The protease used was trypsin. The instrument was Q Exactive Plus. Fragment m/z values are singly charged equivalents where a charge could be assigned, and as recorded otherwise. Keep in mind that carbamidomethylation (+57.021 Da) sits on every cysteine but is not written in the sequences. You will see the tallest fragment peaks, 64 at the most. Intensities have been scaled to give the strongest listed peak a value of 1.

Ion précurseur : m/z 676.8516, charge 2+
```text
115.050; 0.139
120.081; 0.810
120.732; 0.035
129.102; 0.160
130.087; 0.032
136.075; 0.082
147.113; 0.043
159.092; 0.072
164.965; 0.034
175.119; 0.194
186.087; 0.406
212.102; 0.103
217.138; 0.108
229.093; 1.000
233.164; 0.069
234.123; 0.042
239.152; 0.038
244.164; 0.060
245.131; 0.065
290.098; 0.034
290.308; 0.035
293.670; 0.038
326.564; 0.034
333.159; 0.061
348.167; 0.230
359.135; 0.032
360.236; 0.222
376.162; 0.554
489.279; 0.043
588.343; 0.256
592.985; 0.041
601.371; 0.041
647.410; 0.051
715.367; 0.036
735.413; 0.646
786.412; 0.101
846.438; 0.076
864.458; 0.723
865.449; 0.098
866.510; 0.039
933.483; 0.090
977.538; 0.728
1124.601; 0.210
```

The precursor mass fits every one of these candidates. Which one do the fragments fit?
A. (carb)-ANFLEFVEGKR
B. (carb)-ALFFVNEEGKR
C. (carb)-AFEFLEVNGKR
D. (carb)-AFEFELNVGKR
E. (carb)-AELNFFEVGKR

(A)

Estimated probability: 0.85
Interpreted peaks: 175.119 -> y1 | 360.236 -> y3 | 489.279 -> y4 | 588.343 -> y5 | 735.413 -> y6 | 864.458 -> y7 | 977.538 -> y8 | 1124.601 -> y9 | 115.050 -> b1 | 229.093 -> b2 | 376.162 -> b3 | 846.438 -> y7-H2O | 359.135 -> b3-NH3 | 348.167 -> a3 | 120.081 -> imm(F)